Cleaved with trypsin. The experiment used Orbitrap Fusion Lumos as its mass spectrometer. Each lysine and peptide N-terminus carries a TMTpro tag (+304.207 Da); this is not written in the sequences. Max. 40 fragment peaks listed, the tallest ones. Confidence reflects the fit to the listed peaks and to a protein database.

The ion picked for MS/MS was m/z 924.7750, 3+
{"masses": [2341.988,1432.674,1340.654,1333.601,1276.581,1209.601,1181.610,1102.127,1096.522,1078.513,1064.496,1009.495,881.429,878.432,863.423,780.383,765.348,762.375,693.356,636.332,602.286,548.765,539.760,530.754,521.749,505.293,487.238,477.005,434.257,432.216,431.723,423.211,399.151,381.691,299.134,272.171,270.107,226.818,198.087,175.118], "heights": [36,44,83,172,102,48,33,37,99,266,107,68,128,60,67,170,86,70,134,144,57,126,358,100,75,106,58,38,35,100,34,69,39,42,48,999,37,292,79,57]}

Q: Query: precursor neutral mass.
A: That works out to 2771.303 Da: (m/z − 1.00728) × 3.

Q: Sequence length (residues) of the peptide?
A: It contains 24 residues.

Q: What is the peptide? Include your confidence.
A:
  EAMGSTQSIMVGPDGELYGASDPR	0.99

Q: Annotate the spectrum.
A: 175.118 (y1), 270.107 (internal GPD), 272.171 (y2), 399.151 (internal PDGE), 434.257 (b1), 505.293 (b2), 602.286 (y6), 636.332 (b3), 693.356 (b4), 762.375 (b5-H2O), 765.348 (y7), 780.383 (b5), 863.423 (b6-H2O), 878.432 (y8), 881.429 (b6), 1009.495 (b7), 1064.496 (y10), 1078.513 (b8-H2O), 1096.522 (b8), 1181.610 (a9), 1209.601 (b9), 1276.581 (y12), 1333.601 (y13), 1340.654 (b10), 1432.674 (y14)

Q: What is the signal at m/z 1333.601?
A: The peak at m/z 1333.601 is y13: the last 13 residues (GPDGELYGASDPR), charge 1+.